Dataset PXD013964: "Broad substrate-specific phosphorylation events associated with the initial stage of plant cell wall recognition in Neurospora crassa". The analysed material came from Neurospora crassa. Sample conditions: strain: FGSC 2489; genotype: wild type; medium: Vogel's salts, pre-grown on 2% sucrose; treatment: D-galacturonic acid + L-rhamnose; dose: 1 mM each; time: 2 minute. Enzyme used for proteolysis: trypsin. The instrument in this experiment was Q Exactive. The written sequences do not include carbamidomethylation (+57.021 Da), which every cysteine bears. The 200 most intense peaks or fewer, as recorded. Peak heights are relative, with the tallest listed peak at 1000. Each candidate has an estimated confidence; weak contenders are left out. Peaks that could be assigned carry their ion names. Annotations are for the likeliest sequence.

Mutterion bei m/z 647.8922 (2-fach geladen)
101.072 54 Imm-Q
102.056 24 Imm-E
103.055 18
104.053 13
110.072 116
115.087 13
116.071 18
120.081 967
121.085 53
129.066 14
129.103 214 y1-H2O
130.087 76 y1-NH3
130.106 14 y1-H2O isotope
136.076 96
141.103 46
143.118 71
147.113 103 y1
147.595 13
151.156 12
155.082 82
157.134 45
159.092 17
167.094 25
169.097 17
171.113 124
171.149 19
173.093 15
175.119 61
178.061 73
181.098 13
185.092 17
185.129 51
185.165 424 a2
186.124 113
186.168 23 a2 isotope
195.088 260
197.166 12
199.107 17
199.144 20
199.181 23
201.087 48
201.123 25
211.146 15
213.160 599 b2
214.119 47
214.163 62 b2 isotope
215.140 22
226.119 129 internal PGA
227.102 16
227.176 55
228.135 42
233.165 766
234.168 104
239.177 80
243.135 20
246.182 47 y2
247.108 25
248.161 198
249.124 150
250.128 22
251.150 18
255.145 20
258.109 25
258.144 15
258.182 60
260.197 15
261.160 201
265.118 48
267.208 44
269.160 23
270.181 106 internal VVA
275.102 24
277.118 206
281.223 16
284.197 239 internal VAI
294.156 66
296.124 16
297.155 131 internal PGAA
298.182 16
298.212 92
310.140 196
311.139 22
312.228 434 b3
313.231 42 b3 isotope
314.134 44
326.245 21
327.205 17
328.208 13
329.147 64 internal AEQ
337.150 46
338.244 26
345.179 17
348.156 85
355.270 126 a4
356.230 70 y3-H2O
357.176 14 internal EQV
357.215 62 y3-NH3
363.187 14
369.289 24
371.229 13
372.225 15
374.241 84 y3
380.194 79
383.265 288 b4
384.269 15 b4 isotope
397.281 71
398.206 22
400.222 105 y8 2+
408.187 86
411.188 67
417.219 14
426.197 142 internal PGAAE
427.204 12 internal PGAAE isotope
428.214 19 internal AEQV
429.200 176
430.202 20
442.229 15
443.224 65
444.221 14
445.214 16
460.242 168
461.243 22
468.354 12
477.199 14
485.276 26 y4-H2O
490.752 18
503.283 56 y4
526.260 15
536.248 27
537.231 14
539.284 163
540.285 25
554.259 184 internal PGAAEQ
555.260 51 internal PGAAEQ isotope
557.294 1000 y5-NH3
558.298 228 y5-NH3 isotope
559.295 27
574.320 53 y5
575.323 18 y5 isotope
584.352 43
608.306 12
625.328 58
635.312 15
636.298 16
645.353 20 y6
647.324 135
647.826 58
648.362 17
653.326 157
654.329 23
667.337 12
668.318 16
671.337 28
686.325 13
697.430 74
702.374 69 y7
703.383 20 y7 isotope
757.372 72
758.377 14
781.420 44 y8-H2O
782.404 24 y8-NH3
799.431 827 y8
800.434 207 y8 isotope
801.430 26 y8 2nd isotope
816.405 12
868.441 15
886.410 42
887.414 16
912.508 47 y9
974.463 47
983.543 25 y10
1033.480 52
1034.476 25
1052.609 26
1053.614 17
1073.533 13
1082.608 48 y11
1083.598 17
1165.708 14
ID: LVVAIPGAAEQVK (99%)
Molecular formula: C59H103N15O17; Theoretical neutral mass: 1293.7656 Da; Share of listed intensity explained: 46%; Bonds covered: 11 of 12; Protein match: rRNA biogenesis protein RRP5 (NCU06272, Q7SB69); Taxon: Neurospora crassa; Observed mass: 1293.770 Da